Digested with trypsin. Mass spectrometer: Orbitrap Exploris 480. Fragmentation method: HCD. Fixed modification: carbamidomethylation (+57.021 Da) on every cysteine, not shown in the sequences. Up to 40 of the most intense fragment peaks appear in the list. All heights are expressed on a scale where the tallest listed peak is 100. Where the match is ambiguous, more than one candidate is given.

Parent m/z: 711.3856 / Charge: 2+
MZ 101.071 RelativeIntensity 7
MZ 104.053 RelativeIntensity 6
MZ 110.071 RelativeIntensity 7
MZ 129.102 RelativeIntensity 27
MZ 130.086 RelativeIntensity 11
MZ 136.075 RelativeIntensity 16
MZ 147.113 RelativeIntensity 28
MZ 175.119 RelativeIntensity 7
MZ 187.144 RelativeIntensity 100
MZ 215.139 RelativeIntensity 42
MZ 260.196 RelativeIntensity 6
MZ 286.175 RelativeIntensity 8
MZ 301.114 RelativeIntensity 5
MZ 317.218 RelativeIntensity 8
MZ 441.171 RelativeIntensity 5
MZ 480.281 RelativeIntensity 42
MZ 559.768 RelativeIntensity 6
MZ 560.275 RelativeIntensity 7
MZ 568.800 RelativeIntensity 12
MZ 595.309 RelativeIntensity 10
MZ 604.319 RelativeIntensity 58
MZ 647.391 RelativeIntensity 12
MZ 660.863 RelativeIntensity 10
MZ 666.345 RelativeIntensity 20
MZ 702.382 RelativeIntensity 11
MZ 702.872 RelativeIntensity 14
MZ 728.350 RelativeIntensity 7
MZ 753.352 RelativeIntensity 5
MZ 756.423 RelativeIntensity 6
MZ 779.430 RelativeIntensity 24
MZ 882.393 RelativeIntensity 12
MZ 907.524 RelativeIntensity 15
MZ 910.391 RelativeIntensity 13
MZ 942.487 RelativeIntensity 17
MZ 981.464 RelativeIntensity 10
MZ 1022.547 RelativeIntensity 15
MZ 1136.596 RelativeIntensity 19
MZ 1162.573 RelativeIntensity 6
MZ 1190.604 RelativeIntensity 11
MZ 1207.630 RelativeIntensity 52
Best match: TIANDKLADYGLK - 99%
Modified residues: none | Formula: C63H104N16O21 | Theoretical neutral mass: 1420.7562 Da | Error: +0.3 ppm | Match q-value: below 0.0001 | Observed mass: 1420.757 Da
Peak labels: 187.14 -> a2+, 604.32 -> y11++, 1207.63 -> y11+, 215.14 -> b2+, 480.28 -> y4+, 147.11 -> y1+, 129.10 -> y1-H2O+, 779.43 -> y7+, 666.35 -> y6+, 1136.60 -> y10+, 942.49 -> b9+, 136.08 -> Imm-Y, 907.52 -> y8+, 1022.55 -> y9+, 702.87 -> parent-NH3++, 568.80 -> y10++, 130.09 -> y1-NH3+, 702.38 -> parent-H2O++, 1190.60 -> y11-NH3+, 660.86 -> y12++, 595.31 -> y5+, 317.22 -> y3+, 286.18 -> b3+, 260.20 -> y2+, 756.42 -> b7+, 1162.57 -> b11+, 301.11 -> int. AND